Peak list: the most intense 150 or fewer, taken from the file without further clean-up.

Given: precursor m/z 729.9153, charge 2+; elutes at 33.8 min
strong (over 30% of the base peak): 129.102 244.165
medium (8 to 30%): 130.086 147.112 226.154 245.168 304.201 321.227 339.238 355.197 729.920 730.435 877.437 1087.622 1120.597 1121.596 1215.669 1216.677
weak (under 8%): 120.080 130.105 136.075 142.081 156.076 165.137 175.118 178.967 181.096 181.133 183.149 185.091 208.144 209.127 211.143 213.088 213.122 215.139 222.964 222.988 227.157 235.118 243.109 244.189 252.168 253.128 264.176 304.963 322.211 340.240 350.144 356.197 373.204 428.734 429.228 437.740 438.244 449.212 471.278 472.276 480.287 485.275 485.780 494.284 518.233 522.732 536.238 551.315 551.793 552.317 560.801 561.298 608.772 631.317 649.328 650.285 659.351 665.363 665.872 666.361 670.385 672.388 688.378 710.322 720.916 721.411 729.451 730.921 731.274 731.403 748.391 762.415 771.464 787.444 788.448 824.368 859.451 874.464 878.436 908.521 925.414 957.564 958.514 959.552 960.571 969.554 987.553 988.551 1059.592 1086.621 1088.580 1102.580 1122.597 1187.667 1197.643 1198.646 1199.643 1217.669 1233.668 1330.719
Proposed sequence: KPLPDHVSIVEPK 99%
PTMs: none
Chemical formula: C67H111N17O19
Calculated monoisotopic mass: 1457.8242 Da
Explained intensity: 77%
Cleavages seen: 11 of 12
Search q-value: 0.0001
Protein match: Small ribosomal subunit protein uS3 (Rps3, P62908)
Position in protein: 202-214
Species: Mus musculus
Measured neutral mass: 1457.816 Da
Annotation: 129.102 y1-18; 130.086 y1-17; 130.105 y1-18 M+1; 147.112 y1; 183.149 int. PL-28; 185.091 int. PD-28; 208.144 b2-18; 209.127 b2-17; 211.143 int. PL; 213.088 int. PD; 226.154 b2; 227.157 b2 M+1; 244.165 y2; 245.168 y2 M+1; 321.227 b3-18; 322.211 b3-17; 339.238 b3; 340.240 b3 M+1; 350.144 int. PDH; 355.197 y3-18; 356.197 y3-18 M+1; 373.204 y3; 428.734 b8-18^2; 429.228 b8-17^2; 437.740 b8^2; 438.244 b8^2 M+1; 449.212 int. PDHV; 472.276 y4; 485.275 b9-18^2; 485.780 b9-18^2 M+1; 494.284 b9^2; 551.315 b5; 551.793 y10-18^2; 552.317 b5 M+1; 560.801 y10^2; 561.298 y10^2 M+1; 649.328 int. PDHVSI; 659.351 int. PLPDHV; 665.872 y12^2; 672.388 y6; 688.378 b6; 720.916 prec-18^2; 721.411 prec-17^2; 729.920 prec^2; 771.464 y7; 787.444 b7; 788.448 b7 M+1; 874.464 b8; 908.521 y8; 969.554 b9-18; 987.553 b9; 988.551 b9 M+1; 1086.621 b10; 1087.622 b10 M+1; 1102.580 y10-18; 1120.597 y10; 1121.596 y10 M+1; 1122.597 y10 M+2; 1187.667 a11; 1197.643 b11-18; 1198.646 b11-18 M+1; 1199.643 b11-18 M+2; 1215.669 b11; 1216.677 b11 M+1; 1233.668 y11; 1330.719 y12

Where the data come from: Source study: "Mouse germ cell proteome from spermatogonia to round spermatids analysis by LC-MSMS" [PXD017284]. Taxon: Mus musculus. Conditions of this sample: material: male germ cells; fraction: fraction 3. Proteolytic enzyme: trypsin. Instrument: Q Exactive HF, HCD.